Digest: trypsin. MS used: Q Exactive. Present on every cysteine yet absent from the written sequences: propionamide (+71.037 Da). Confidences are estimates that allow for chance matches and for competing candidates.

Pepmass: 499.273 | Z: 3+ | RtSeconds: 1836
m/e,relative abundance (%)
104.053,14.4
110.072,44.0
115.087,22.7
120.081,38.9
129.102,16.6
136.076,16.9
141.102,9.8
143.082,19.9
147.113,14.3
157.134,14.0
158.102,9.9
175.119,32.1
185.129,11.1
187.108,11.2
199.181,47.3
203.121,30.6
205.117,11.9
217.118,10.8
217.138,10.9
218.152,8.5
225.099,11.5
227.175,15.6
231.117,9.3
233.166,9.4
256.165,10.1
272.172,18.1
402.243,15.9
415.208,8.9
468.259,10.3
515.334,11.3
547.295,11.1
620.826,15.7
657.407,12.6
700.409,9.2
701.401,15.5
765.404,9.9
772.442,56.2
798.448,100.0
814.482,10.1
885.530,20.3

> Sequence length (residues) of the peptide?
A total of 14 residues.

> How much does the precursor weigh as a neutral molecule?
1494.797 Da = 3 × (m/z − 1.00728).

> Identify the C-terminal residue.
Arginine, R.

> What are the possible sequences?
AALFASHPALDQVR
P(correct): 99%
Also possible: none found

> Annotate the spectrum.
imm(H) = 110.072, a2 = 115.087, imm(F) = 120.081, b2 = 143.082, int. AL-CO = 157.134, y1 = 175.119, int. AL = 185.129, int. SH = 225.099, b3 = 256.165, y3 = 402.243, y8++ = 468.259, y10++ = 547.295, y11++ = 620.826, y6 = 701.401, y7 = 798.448

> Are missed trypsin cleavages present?
No missed cleavages.

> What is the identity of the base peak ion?
m/z: 798.448 | Ion: y7 | Description: the last 7 residues (PALDQVR), charge 1+

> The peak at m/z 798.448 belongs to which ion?
m/z 798.448 is due to y7, that is, the last 7 residues (PALDQVR), charge 1+.